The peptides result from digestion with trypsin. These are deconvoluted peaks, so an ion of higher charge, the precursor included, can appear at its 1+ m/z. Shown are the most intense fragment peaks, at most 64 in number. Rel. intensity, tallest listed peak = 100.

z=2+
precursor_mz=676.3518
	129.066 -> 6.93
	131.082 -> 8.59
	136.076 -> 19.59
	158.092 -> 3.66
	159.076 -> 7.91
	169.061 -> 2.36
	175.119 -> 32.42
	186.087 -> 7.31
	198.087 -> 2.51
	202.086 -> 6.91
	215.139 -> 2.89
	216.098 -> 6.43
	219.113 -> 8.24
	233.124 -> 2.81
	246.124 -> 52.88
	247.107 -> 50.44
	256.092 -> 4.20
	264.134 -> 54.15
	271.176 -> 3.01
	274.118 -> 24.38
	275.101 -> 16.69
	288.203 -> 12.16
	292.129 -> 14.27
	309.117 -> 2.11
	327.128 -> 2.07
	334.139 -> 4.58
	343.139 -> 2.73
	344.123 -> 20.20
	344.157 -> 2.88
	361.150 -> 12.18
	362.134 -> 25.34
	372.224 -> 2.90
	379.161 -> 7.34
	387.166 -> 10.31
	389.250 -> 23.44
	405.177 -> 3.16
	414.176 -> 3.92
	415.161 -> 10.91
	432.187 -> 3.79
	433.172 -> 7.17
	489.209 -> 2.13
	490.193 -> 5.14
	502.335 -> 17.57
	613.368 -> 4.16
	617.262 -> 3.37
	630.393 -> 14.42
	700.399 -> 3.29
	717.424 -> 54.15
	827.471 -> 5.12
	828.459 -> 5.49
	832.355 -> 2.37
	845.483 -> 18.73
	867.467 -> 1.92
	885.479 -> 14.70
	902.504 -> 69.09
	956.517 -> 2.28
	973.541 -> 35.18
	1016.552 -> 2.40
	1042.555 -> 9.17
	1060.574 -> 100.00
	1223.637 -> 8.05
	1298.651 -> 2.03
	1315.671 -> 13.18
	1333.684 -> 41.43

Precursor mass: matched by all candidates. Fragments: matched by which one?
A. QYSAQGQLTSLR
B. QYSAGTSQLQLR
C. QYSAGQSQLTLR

Which one? C, QYSAGQSQLTLR. For the b and y ions, the match counts are 9 for A, 9 for B and 13 for C.

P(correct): 99%
Marked peaks: y10 (1060.574), y8 (902.504), a2 (264.134), y6 (717.424), y9 (973.541), y1 (175.119), b3-NH3 (362.134), b2-H2O (274.118), y3 (389.250), imm(Y) (136.076), y7 (845.483), y4 (502.335), b2-NH3 (275.101), y8-NH3 (885.479), y5 (630.393), b2 (292.129), b3-H2O (361.150), y2 (288.203), y10-H2O (1042.555), int SA-CO (131.082), y11 (1223.637), int SA (159.076), b3 (379.161), int GQ (186.087), b4-NH3 (433.172), int AG (129.066), int QS (216.098), y7-NH3 (828.459), b5-NH3 (490.193), y7-H2O (827.471), y5-NH3 (613.368), b4-H2O (432.187), y1-NH3 (158.092), b6-H2O (617.262), y6-NH3 (700.399), y2-NH3 (271.176), y3-NH3 (372.224), int LT (215.139), int QSQ (344.157), int QS-H2O (198.087), b8-H2O (832.355), y9-NH3 (956.517), b5-H2O (489.209)